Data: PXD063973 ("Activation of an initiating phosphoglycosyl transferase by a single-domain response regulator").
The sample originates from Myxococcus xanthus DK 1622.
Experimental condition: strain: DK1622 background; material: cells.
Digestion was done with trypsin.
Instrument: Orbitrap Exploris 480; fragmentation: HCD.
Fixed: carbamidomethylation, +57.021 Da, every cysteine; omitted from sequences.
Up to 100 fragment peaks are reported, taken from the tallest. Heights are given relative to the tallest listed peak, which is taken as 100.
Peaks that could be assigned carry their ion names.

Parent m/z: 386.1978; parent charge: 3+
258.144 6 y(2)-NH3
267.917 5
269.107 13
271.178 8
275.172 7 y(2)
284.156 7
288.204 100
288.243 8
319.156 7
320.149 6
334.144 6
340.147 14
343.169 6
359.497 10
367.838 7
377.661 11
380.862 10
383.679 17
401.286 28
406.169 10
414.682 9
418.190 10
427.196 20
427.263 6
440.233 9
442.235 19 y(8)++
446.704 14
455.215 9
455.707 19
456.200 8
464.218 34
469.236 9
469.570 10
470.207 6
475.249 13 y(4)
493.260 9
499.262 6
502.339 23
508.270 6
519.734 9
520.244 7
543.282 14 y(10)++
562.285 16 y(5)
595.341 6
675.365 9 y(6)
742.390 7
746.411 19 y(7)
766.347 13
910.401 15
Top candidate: AAMHALSAEQK (confident, 99%)
Mods: none
Molecular formula: C48H81N15O16S
Calculated mass: 1155.5706 Da
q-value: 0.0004
From protein: ATP-dependent Clp protease, ATP-binding subunit ClpA (clpA, Q1CZL2)
Residues: 94-104
Neutral mass: 1155.572 Da
Order not fixed by the main ion series: A2-M3, A8-E9, Q10-K11
Probable second peptide in the scan: VHRDEESGQTIIR/4 at m/z 385.70, with y(2) 288.204, y(3) 401.286, y(4) 502.339, b(6) 766.347, b(8) 910.401